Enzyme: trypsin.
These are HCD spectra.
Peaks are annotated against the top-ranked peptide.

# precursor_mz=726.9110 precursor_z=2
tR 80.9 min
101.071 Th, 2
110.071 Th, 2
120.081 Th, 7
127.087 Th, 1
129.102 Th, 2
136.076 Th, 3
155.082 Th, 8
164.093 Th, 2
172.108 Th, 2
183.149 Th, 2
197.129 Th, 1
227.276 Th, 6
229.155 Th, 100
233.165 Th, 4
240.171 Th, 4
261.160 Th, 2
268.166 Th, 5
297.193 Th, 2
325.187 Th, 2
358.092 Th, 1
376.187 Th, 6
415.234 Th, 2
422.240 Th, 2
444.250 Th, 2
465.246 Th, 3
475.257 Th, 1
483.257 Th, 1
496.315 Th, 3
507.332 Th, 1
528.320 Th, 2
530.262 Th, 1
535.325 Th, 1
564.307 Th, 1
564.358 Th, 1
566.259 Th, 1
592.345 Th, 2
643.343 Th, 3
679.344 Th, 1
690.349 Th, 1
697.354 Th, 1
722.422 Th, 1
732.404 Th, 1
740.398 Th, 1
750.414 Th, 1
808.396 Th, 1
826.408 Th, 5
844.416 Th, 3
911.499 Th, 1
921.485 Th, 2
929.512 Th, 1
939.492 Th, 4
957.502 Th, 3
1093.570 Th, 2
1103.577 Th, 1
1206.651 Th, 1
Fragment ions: 229.155 [y2], 496.315 [y5], 261.160 [b2], 376.187 [b3], 475.257 [b4], 690.349 [b7], 844.416 [b9], 957.502 [b10], 826.408 [b9-H2O], 939.492 [b10-H2O], 1093.570 [b12-H2O], 1206.651 [b13-H2O], 233.165 [a2], 929.512 [a10], 127.087 [int(GP-CO)], 155.082 [int(GP)], 268.166 [int(PGL)], 325.187 [int(GPGL)], 422.240 [int(PGLPG)], 535.325 [int(PGLPGI)], 120.081 [F immonium]
Assignment: FIDVGTGPGLPGIPL
Certainty: 0.99
Also possible: none found
Modified residues: none
Calculated monoisotopic mass: 1451.8024 Da
Mass error: +3.5 ppm
Share of listed intensity explained: 73%
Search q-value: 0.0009
Measured neutral mass: 1451.807 Da